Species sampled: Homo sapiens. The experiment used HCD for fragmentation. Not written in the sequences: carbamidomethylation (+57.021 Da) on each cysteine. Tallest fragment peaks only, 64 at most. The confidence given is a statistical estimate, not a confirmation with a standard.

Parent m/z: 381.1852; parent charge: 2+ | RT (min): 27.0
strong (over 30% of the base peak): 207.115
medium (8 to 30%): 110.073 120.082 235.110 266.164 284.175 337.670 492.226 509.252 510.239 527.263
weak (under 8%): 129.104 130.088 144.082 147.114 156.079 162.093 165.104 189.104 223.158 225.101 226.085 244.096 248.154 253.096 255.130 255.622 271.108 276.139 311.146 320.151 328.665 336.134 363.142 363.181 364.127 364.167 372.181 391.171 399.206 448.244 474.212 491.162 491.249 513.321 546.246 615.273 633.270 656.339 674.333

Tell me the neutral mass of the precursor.
760.356 Da = 2 × (m/z − 1.00728).

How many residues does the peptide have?
The peptide has 6 residues.

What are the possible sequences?
1. SFQDHK (confident)

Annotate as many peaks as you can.
147.11 y1+, 284.18 y2+, 399.21 y3+, 527.26 y4+, 674.33 y5+, 337.67 y5++, 235.11 b2+, 129.10 y1-H2O+, 130.09 y1-NH3+, 266.16 y2-H2O+, 509.25 y4-H2O+, 510.24 y4-NH3+, 255.13 y4-H2O++, 255.62 y4-NH3++, 328.67 y5-H2O++, 207.12 a2+, 372.18 precursor-H2O++, 225.10 int. DH-CO, 244.10 int. QD, 253.10 int. DH, 276.14 int. FQ, 110.07 imm. H, 120.08 imm. F

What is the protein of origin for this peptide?
Protein FRG1 (FRG1, Q14331), residues 215 to 220.

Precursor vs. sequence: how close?
Expected m/z 381.1825; deviation +7.1 ppm.